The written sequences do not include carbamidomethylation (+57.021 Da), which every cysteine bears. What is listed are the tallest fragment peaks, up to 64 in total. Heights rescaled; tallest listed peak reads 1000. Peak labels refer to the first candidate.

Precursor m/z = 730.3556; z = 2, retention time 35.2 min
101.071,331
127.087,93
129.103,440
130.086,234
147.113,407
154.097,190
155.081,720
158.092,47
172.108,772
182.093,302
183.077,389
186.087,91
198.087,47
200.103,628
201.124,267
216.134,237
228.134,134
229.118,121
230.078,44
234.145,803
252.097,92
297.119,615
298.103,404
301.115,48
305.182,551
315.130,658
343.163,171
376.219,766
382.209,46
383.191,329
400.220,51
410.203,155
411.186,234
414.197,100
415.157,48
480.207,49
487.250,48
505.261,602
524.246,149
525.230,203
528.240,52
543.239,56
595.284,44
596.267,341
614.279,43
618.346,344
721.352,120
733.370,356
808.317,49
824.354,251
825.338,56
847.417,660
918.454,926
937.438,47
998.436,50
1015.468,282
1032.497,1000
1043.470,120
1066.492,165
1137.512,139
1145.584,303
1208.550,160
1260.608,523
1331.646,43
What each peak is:
147.113 y1
234.145 y2
305.182 y3
376.219 y4
505.261 y5
618.346 y6
733.370 y7
847.417 y8
918.454 y9
1032.497 y10
1145.584 y11
1260.608 y12
1331.646 y13
200.103 b2
315.130 b3
129.103 y1-H2O
130.086 y1-NH3
216.134 y2-H2O
487.250 y5-H2O
1015.468 y10-NH3
182.093 b2-H2O
183.077 b2-NH3
297.119 b3-H2O
298.103 b3-NH3
410.203 b4-H2O
411.186 b4-NH3
524.246 b5-H2O
525.230 b5-NH3
595.284 b6-H2O
596.267 b6-NH3
824.354 b8-H2O
825.338 b8-NH3
937.438 b9-H2O
1137.512 b11-H2O
1208.550 b12-H2O
101.071 a1
172.108 a2
721.352 precursor-H2O++
158.092 internal NA-CO
186.087 internal NA
201.124 internal DL-CO
228.134 internal LN
229.118 internal DL
230.078 internal ND
301.115 internal AND
343.163 internal DLN
414.197 internal ADLN
415.157 internal NAND
Proposed sequence: QADLNANDIEAASK
Certainty: 0.99
Lower-ranked matches: none found
Modifications: none | Molecular formula: C59H98N18O25 | Calculated monoisotopic mass: 1458.6951 Da | Matched intensity: 88% | Cleavages seen: 13 of 13 | Order not fixed by the main ion series: none

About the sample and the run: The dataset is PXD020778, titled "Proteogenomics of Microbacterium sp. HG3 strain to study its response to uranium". Origin (species): Microbacterium sp. Sample conditions: strain: HG3. The protease used was trypsin. Measured on Q Exactive HF.